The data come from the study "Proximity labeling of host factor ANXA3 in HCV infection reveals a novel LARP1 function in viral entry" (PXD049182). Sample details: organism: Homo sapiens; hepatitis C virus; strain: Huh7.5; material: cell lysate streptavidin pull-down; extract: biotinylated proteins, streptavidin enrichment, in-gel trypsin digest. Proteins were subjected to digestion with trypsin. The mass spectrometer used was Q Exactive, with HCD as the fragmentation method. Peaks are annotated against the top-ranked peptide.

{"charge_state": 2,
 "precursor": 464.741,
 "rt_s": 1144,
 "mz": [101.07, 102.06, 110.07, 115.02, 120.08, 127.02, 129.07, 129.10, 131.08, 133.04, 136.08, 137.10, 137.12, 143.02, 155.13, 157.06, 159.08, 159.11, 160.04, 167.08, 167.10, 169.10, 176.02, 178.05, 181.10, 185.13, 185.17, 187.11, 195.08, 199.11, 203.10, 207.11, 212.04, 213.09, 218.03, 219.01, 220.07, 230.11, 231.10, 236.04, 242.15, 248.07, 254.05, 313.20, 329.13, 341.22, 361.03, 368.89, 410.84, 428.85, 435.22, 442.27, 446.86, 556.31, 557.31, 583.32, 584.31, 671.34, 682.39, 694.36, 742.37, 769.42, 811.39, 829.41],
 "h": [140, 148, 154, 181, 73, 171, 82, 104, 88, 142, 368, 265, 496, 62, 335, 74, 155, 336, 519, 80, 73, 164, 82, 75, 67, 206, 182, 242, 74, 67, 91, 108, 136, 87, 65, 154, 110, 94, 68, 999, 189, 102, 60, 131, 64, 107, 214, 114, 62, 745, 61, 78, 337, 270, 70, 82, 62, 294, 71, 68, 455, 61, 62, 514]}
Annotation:
159.11  a2
169.10  b2-18
185.13  y1
187.11  b2
242.15  y2
341.22  y3
442.27  y4
556.31  y5
671.34  y6
742.37  y7
811.39  y8-18
829.41  y8
Call: VSADNTVGR[Label:13C(6)15N(4)]
Assignment confidence: firm
Modified residues: a heavy SILAC label on R9
Cleavages seen: 8 of 8
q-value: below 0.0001
Source protein: Eukaryotic translation initiation factor 3 subunit F (EIF3F, O00303)
Protein positions: 298-306
Neutral mass: 927.467 Da